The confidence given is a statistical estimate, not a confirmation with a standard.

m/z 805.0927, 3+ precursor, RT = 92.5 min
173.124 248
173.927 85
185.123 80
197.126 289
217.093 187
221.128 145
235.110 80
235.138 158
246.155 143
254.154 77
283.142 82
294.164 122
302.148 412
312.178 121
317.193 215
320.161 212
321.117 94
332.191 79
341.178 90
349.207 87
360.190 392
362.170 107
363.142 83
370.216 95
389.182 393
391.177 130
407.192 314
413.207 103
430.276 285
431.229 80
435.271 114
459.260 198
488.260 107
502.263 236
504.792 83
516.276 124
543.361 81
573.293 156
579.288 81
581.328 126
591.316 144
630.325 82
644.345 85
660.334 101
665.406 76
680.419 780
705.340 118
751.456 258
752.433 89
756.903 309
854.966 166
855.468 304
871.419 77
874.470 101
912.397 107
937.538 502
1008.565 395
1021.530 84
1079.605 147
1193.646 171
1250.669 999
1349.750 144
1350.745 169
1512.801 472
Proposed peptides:
#1 ATFSIANPVYVGNAAWAHILAAR (very strong, 99%)
Error: -5.8 ppm
Explained intensity: 69%
Backbone bonds with an ion: 17 of 22
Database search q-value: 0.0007
Precursor neutral mass: 2412.256 Da
Residues whose order the peaks leave open: A1-F3, I5-A6, P8-V9, A22-R23
Peak annotations: 235.110 (int(FS)), 246.155 (y2), 283.142 (int(ANP)), 302.148 (b3-H2O), 317.193 (y3), 320.161 (b3), 360.190 (int(PVY)), 389.182 (b4-H2O), 407.192 (b4), 430.276 (y4), 435.271 (int(AHIL)), 459.260 (int(PVYV)), 502.263 (b5-H2O), 504.792 (y9^2), 543.361 (y5), 573.293 (b6-H2O), 591.316 (b6), 630.325 (int(PVYVGN)), 680.419 (y6), 751.456 (y7), 756.903 (y14^2), 854.966 (y16^2), 855.468 (y16^2 M+1), 937.538 (y8), 1008.565 (y9), 1079.605 (y10), 1193.646 (y11), 1250.669 (y12), 1349.750 (y13), 1350.745 (y13 M+1), 1512.801 (y14)

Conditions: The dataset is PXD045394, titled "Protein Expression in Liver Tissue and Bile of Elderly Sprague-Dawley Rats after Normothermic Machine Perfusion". The specimen is from Rattus norvegicus. The sample: strain: Sprague-Dawley; material: liver tissue. Proteins were cut into peptides with trypsin. Instrument of acquisition: impact II.